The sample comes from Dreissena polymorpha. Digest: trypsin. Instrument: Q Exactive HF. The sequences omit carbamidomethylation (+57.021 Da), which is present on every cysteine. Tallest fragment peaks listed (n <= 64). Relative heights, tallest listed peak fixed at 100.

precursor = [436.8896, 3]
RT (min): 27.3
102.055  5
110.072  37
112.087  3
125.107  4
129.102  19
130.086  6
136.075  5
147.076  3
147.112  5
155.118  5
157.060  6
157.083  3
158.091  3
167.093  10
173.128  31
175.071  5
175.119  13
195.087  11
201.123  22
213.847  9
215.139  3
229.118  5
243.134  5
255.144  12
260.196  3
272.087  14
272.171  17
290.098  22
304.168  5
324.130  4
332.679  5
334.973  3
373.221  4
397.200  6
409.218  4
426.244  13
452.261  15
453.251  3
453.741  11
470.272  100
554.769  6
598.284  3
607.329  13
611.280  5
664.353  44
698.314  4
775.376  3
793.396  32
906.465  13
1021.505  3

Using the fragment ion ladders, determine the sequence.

The neutral mass is 1307.647 Da for the 3+ precursor at m/z 436.8896.

Stepping through the y ions from the C-terminus, beginning from water plus a proton (19.018):
y1 175.119: +156.101 = R
y2 272.171: +97.052 = P
y3 373.221: +101.050 = T
y4 470.272: +97.051 = P
y5 607.329: +137.057 = H
y6 664.353: +57.024 = G
y7 793.396: +129.043 = E
y8 906.465: +113.069 = L/I
y9 1021.505: +115.040 = D
MH+ minus the last y ion: 287.15 = tentatively M + R, order unknown

Together the steps give {287.15}DLEGHPTPR, with each open stretch written as its mass. Any L could be I.

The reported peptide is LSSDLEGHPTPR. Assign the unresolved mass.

287.15 = LSS (calculated 287.148)
Total: 1307.647 Da calculated, 1307.647 Da from the precursor.

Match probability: 99%
Explained peaks: {"175.119": "y1", "272.171": "y2", "373.221": "y3", "470.272": "y4", "607.329": "y5", "304.168": "y5++", "664.353": "y6", "332.679": "y6++", "793.396": "y7", "397.200": "y7++", "906.465": "y8", "453.741": "y8++", "1021.505": "y9", "554.769": "y10++", "598.284": "y11++", "201.123": "b2", "158.091": "y1-NH3", "255.144": "y2-NH3", "452.261": "y4-H2O", "453.251": "y4-NH3", "775.376": "y7-H2O", "173.128": "a2", "147.076": "SS-CO internal", "157.060": "SS-H2O internal", "167.093": "GH-CO internal", "175.071": "SS internal", "195.087": "GH internal", "215.139": "LE-CO internal", "229.118": "DL internal", "243.134": "LE internal", "272.087": "SSD-H2O internal", "290.098": "SSD internal", "324.130": "EGH internal", "102.055": "imm E", "110.072": "imm H", "112.087": "imm R-NH3"}